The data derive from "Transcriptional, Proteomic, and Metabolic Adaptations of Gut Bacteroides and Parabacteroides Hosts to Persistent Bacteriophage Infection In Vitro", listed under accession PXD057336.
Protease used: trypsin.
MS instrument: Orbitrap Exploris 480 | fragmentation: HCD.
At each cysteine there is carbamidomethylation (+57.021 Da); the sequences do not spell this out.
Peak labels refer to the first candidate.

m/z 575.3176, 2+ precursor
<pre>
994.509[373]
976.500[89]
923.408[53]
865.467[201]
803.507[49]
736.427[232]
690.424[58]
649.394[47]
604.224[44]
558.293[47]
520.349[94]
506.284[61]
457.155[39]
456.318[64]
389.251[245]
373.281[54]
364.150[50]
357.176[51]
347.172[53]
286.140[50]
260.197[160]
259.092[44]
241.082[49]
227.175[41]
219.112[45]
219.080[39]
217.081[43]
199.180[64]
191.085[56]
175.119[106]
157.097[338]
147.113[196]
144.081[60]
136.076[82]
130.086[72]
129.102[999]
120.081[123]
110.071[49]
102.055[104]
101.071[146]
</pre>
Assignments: 129.102 = y1-H2O, 147.113 = y1, 260.197 = y2, 101.071 = imm. Q, 136.076 = imm. Y, 130.086 = y1-NH3, 456.318 = y4, 690.424 = y6, 191.085 = a2, 803.507 = y7, 219.080 = b2
Proposed peptide: M[Oxidation]AQIAYPVIK (confidence 90%)
Molecular formula: C53H88N12O14S
Precursor mass error: -5.0 ppm
Bond coverage: 6 of 9
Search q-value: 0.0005
Taxon: Bacteroides intestinalis